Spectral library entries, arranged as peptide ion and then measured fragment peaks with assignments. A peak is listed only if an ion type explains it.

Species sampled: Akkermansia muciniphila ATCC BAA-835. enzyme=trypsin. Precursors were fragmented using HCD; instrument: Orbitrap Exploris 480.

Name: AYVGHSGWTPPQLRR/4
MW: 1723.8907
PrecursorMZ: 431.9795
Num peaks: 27
110.071 33 H immonium
136.075 85 Y immonium
159.091 33 W immonium
167.093 6 int GH-28
175.119 21 y1
195.088 15 int GH
207.113 58 a2
225.098 4 int HS
235.108 12 b2
294.157 11 int VGH
335.212 5 y5(2+)
375.222 6 y6-17(2+)
383.735 21 y6(2+)
434.264 11 y7(2+)
445.574 40 y11(3+)
464.581 33 y12(3+)
497.603 36 y13(3+)
527.301 6 y8(2+)
551.958 11 y14(3+)
555.811 39 y9(2+)
590.322 7 y10-18(2+)
599.327 100 y10(2+)
652.389 5 y5-17
667.857 8 y11(2+)
669.416 5 y5
696.367 38 y12(2+)
749.447 7 y6-17
Probability: 99%

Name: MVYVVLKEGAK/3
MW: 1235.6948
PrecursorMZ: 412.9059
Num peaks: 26
104.053 63 M immonium
129.102 22 y1-18
130.086 7 y1-17
136.076 58 Y immonium
147.113 12 y1
171.149 6 int VV-28
185.165 21 int VL-28
199.142 5 int VV
201.123 9 y2-17
203.121 83 a2
213.160 17 int VL
231.116 13 b2
235.144 84 int VY-28
263.139 56 int VY
275.171 9 y3
362.208 16 int VYV
372.735 14 y7(2+)
404.214 17 y4
422.268 21 y8(2+)
503.800 37 y9(2+)
532.309 29 y5
553.335 17 y10(2+)
645.393 51 y6
727.433 14 y7-17
744.461 100 y7
843.529 43 y8
Probability: 99%

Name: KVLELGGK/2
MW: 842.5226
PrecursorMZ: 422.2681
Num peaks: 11
102.055 28 E immonium
129.102 100 y1-18
130.086 7 y1-17
147.113 13 y1
204.135 8 y2
261.157 13 y3
374.241 25 y4
413.756 30 p-17(2+)
503.281 18 y5
616.366 85 y6
715.434 56 y7
Probability: 99%

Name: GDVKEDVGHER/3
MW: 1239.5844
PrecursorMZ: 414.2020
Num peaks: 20
110.071 13 H immonium
112.087 7 R-17 immonium
129.114 6 R immonium
145.061 7 a2
175.119 44 y1
221.114 17 y3(2+)
249.624 7 y4(2+)
304.162 13 y2
356.853 14 y9(3+)
373.169 8 int KED
412.188 14 y7-18(2+)
421.192 12 y7(2+)
441.221 14 y3
476.729 9 y8-17(2+)
485.240 26 y8(2+)
498.243 38 y4
597.310 100 y5
644.285 20 b6
712.337 12 y6
841.381 16 y7
Probability: 99%

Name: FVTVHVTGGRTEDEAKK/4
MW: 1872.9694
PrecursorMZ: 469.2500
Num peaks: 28
110.071 40 H immonium
120.081 100 F immonium
129.102 37 y1-18
130.086 9 y1-17
147.113 14 y1
173.128 18 int VT-28
200.140 3 int AK
201.123 6 int VT
209.139 7 int VH-28
219.149 41 a2
237.134 12 int VH
247.144 6 b2
275.207 4 y2
338.182 14 int TVH
346.245 4 y3
437.251 5 int VTVH
475.288 3 y4
476.579 44 y13(3+)
509.602 7 y14(3+)
543.284 22 y15(3+)
545.779 5 y10(2+)
576.307 14 y16(3+)
587.299 3 y11-18(2+)
596.301 31 y11(2+)
645.836 24 y12(2+)
691.342 3 b13-18(2+)
714.366 26 y13(2+)
763.903 4 y14(2+)
Probability: 99%